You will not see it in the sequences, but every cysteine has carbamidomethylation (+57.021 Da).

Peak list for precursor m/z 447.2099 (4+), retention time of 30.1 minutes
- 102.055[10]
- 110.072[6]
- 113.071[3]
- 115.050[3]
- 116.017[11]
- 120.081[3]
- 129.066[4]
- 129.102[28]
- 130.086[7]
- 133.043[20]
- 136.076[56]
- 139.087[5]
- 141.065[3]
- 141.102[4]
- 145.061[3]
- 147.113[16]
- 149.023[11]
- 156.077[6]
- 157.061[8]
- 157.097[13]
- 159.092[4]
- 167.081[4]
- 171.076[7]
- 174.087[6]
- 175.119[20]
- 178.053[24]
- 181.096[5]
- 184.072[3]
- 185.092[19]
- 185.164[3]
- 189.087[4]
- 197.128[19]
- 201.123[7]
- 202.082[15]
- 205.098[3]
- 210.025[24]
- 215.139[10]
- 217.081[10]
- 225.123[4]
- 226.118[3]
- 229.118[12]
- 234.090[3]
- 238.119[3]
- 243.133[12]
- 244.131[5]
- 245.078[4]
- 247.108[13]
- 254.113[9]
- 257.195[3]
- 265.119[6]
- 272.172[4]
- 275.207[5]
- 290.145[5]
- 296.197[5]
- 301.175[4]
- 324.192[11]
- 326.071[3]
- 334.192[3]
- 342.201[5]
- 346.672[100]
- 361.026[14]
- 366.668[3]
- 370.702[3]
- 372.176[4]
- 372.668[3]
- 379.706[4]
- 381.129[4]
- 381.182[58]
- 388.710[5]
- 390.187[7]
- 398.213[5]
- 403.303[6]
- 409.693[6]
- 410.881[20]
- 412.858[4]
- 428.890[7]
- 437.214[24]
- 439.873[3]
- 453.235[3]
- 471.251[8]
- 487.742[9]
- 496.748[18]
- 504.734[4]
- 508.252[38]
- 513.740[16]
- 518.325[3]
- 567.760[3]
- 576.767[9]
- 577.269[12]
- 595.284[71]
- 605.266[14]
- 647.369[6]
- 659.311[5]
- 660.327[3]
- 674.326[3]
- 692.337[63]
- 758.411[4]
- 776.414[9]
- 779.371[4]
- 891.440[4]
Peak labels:
102.055	a1
129.102	y1-H2O
130.086	y1-NH3
133.043	Imm-C(cam)
136.076	Imm-Y
147.113	y1
215.139	a2
225.123	b2-H2O
243.133	b2
257.195	y2-H2O
275.207	y2
324.192	y5 2+
342.201	b3
379.706	y6-H2O 2+
388.710	y6 2+
403.303	y3
437.214	y7-H2O 2+
453.235	b4-H2O
471.251	b4
487.742	y8-H2O 2+
496.748	y8 2+
518.325	y4
567.760	y9-H2O 2+
576.767	y9 2+
577.269	y9 2+ M+1
647.369	y5
758.411	y6-H2O
776.414	y6
891.440	y7
Suggested sequence: ELVEYCTDEEDKKK
Match probability: 0.99
Modifications: only the fixed ones
Calculated mass: 1784.8138 Da
Mass error: -1.9 ppm
Matched intensity: 28%
Cleavages seen: 12 of 13
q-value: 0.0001
Measured neutral mass: 1784.810 Da
Order taken from the database: E1-L2

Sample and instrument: Protease used: trypsin. Fragmentation was carried out by HCD, with Q Exactive as the instrument.